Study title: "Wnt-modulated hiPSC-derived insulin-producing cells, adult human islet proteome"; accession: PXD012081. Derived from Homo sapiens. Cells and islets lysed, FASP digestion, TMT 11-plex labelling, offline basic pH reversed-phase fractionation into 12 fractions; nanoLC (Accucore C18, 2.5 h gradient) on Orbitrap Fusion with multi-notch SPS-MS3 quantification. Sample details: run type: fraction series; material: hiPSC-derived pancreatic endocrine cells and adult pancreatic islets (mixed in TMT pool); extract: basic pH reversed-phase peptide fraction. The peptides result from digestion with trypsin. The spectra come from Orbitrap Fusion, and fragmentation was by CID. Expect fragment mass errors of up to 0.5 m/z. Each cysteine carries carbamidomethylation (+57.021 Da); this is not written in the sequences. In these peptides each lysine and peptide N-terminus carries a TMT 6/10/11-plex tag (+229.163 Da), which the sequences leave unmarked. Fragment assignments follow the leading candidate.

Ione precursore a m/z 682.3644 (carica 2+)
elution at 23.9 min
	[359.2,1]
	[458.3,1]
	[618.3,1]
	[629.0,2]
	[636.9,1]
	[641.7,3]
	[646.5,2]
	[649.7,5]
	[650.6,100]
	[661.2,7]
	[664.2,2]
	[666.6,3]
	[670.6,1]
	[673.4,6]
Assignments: p-H2O++ 673.4
Peptide: EVTGVNVNM(+15.99)R (highly likely)
Modifications: oxidation on M9 | Molecular formula: C53[13C]4H99N16[15N]O19S | Monoisotopic mass: 1362.7128 Da | Precursor error: +1.0 ppm | Bond coverage: 0 of 9 | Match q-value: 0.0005 | Residues whose order the peaks leave open: E1-R10